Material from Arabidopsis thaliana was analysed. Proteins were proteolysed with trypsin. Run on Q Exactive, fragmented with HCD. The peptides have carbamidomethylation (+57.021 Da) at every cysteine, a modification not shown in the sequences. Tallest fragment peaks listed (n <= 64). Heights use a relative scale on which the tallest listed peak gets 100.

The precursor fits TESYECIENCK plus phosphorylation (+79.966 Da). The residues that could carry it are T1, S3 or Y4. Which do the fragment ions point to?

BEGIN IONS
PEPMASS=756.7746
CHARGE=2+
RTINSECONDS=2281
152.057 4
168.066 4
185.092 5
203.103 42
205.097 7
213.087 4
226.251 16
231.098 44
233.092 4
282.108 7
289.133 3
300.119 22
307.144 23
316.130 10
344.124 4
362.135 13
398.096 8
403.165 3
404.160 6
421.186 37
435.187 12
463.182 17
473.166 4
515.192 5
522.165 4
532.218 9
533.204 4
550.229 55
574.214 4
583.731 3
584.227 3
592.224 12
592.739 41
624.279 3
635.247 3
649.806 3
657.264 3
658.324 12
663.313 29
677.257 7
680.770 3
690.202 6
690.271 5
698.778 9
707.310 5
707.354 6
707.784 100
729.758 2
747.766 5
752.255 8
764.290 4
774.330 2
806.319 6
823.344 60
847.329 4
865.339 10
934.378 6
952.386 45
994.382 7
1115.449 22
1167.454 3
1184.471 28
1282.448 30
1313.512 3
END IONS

The location is S3: TES(+79.97)YECIENCK. For b3 at 398.096 and y8 at 1115.449, S3 gives a match and placement on Y4 gives none. When tested against b2 at 231.098 and y9 at 1282.448, the placement at S3 holds and the placement at T1 does not.

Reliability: 0.99
Ions assigned:
y2	307.144
y3	421.186
y4	550.229
y5	663.313
y6	823.344
y7	952.386
y8	1115.449
y9	1282.448
b2	231.098
b3	398.096
b5	690.202
y2-18	289.133
y3-17	404.160
y4-18	532.218
y4-17	533.204
y6-17	806.319
y7-18	934.378
y9-98	1184.471
y9-98^2	592.739
y10-98	1313.512
y10-98^2	657.264
b2-18	213.087
b3-98	300.119
b4-98	463.182
b5-98	592.224
b6-98	752.255
b7-98	865.339
b8-98	994.382
a2	203.103
precursor-98^2	707.784
precursor-18^2	747.766
ECI internal	403.165